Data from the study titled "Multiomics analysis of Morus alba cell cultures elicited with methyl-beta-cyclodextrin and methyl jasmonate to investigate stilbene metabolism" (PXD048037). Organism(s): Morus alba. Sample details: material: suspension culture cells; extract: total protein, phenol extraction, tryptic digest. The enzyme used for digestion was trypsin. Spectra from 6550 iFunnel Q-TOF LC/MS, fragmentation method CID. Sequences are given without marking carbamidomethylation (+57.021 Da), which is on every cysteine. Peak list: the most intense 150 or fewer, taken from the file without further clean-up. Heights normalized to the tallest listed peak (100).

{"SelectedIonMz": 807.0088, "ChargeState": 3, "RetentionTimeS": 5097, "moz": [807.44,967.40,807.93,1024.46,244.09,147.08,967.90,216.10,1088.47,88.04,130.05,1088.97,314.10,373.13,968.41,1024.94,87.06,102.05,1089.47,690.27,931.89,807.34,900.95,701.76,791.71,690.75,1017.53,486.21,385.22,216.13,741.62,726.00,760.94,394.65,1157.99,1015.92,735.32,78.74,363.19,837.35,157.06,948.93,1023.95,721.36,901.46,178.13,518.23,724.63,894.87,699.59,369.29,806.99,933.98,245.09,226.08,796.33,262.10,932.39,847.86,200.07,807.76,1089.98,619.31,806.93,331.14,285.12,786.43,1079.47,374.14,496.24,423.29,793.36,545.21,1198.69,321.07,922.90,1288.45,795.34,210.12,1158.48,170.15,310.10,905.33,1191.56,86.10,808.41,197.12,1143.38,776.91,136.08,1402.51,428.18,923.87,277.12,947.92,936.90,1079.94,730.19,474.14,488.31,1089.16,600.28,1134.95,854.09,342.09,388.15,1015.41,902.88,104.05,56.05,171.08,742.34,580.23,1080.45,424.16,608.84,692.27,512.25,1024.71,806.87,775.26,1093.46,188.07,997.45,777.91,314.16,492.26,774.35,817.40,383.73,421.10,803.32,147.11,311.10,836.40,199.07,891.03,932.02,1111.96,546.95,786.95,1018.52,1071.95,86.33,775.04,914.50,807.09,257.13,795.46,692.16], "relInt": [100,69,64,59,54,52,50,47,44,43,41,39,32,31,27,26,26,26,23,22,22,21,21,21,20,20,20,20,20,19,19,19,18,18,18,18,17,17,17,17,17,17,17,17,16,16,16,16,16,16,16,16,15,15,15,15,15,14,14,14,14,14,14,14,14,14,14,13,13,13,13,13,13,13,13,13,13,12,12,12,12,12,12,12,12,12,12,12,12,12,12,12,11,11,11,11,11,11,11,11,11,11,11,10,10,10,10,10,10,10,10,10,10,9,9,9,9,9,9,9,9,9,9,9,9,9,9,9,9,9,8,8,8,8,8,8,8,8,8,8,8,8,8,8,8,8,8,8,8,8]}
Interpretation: NEELAANYLLDHMHEFDDDQ
Estimated confidence: 0.90
Modifications: none
Formula: C103H147N27O39S
Monoisotopic mass: 2418.0070 Da
Explained intensity: 31%
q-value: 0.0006
Observed mass: 2418.005 Da
Residues the ladder does not order: N1-E2, A6-N7, Y8-L10, D11-M13, H14-D18
Fragment annotation:
  86.10 Imm-L/I
  87.06 a1
  102.05 Imm-E
  104.05 Imm-M
  130.05 y1-NH3
  136.08 Imm-Y
  147.08 y1
  216.10 a2
  226.08 b2-H2O
  244.09 b2
  262.10 y2
  373.13 b3
  374.14 b3 isotope
  474.14 y4-H2O
  486.21 b4
  692.27 y11-H2O^2+
  742.34 b7
  905.33 y7
  931.89 y15^2+
  932.39 y15^2+ isotope
  967.40 y16^2+
  967.90 y16^2+ isotope
  968.41 y16^2+ 2nd isotope
  1023.95 y17^2+
  1079.47 b18^2+
  1079.94 y18-NH3^2+
  1088.47 y18^2+
  1088.97 y18^2+ isotope
  1089.47 y18^2+ 2nd isotope
  1089.98 y18^2+ 3rd isotope
  1288.45 y10